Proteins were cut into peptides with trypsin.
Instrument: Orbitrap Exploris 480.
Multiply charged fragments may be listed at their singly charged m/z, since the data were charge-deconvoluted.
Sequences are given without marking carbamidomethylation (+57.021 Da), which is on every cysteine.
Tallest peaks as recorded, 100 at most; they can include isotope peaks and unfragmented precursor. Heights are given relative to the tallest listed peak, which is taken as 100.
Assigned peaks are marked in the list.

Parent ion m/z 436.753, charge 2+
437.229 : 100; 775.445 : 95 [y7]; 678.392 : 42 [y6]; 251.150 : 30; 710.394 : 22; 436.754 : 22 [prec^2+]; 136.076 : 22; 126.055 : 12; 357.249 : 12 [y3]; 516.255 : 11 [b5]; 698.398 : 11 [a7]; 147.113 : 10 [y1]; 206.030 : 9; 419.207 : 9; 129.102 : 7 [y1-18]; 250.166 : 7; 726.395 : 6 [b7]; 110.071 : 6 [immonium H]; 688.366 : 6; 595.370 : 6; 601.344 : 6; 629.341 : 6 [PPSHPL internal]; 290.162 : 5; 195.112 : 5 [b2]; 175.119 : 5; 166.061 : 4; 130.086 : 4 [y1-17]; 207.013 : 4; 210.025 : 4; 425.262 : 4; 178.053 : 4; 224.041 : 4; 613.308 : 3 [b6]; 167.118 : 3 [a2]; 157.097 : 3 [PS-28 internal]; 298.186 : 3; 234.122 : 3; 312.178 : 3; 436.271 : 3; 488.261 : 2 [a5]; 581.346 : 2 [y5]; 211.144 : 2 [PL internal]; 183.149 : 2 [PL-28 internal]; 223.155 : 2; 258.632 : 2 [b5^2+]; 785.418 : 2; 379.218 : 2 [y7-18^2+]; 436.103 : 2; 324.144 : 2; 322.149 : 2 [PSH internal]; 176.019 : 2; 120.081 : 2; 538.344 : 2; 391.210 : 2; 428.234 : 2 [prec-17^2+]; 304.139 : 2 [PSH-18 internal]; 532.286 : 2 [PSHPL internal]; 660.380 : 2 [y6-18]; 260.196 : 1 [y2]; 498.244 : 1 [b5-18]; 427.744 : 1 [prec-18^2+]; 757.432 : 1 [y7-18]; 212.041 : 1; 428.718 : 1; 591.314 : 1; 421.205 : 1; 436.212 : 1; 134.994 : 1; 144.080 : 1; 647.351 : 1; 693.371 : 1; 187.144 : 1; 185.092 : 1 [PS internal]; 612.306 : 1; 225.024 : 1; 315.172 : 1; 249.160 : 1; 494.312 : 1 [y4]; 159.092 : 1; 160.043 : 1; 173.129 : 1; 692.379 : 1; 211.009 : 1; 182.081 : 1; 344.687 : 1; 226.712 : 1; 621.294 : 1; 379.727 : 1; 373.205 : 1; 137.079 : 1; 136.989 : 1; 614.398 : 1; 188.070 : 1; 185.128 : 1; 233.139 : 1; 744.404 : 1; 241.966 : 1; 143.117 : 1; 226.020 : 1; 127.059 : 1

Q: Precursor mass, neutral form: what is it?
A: Take the m/z, subtract 1.00728, multiply what remains by 2, and you get 871.491 Da.

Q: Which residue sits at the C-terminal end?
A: K (lysine).

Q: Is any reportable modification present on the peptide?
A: Modifications to report: none.

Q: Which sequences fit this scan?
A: PPPSHPLK
Confidence: firm, 99%

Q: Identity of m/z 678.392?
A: The annotation at m/z 678.392 is y6, which stands for the last 6 residues (PSHPLK), charge 1+.

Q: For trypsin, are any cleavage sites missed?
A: Zero.

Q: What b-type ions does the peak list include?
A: b2, b5, b6 and b7.

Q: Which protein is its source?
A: Ubiquitin carboxyl-terminal hydrolase 20 (USP20, Q9Y2K6), residues 113 to 120.